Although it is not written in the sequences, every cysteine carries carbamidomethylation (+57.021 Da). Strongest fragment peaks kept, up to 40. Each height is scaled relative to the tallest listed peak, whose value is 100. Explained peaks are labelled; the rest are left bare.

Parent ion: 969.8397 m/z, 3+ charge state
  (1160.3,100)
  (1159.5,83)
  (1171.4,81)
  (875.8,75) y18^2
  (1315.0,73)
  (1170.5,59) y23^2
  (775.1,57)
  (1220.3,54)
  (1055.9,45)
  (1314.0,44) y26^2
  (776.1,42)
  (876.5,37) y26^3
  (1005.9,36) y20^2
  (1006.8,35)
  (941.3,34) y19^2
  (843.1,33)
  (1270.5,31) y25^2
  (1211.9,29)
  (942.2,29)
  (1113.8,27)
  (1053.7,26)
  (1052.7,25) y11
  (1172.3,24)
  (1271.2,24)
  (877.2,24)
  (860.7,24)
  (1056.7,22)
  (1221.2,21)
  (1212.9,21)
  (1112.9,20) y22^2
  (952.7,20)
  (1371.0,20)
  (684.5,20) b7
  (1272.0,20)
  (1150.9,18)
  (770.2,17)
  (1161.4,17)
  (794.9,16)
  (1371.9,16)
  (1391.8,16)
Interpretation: APISTVDDVEMPIGSQSKPQVVAGALAAR
Probability: 0.90
Elemental formula: C125H211N35O42S; Mass error: -6.8 ppm; Intensity explained: 27%; Measured neutral mass: 2906.497 Da; Order not shown by the fragments: A1-I3, T5-V6, D8-V9, P12-K18, P19-R29

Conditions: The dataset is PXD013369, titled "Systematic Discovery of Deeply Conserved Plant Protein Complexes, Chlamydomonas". Source species: Chlamydomonas reinhardtii. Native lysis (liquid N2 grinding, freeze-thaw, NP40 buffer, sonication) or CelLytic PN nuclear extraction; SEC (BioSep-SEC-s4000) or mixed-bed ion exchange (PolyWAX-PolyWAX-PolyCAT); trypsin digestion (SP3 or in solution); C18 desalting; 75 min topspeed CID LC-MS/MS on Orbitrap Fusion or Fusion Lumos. Experimental condition: run type: fraction series; strain: UTEX 2337 (cell wall-less); material: whole cells; extract: nuclear extract (CelLytic PN kit); method: size exclusion fractionation (BioSep-SEC-s4000), Orbitrap Fusion; fraction: 34. Protein digestion was performed with trypsin. Low-resolution MS/MS; allow 0.5 m/z on fragment masses.